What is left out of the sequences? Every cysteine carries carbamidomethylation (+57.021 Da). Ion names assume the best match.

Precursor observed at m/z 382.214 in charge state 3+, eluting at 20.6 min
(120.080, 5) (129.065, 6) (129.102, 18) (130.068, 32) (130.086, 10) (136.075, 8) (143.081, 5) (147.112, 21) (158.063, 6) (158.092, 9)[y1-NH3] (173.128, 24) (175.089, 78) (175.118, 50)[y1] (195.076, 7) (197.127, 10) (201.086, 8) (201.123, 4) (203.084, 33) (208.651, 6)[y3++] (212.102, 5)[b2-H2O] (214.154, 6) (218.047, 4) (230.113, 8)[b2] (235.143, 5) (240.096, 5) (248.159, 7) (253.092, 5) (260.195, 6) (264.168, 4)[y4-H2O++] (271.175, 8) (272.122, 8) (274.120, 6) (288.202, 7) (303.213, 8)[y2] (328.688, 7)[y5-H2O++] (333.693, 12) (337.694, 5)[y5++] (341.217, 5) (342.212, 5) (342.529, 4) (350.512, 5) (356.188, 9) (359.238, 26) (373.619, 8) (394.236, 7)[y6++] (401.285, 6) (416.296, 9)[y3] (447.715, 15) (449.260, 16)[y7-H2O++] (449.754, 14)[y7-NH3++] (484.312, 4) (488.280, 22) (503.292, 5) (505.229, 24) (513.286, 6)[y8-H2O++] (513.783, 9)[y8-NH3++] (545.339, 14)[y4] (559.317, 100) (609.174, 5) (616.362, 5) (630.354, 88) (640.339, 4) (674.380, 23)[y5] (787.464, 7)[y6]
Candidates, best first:
#1 TQQIEELKR (50%)
#2 TQQLEELKR (50%)
Observed mass: 1143.620 Da

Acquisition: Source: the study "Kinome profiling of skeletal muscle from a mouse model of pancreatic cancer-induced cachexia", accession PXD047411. The sample derives from Mus musculus. Experimental condition: strain: C57BL/6J; material: quadriceps muscle; extract: multiplexed kinase inhibitor bead enrichment. Proteolysis: trypsin. The fragmentation method was HCD, and the measurements were made on Q Exactive HF.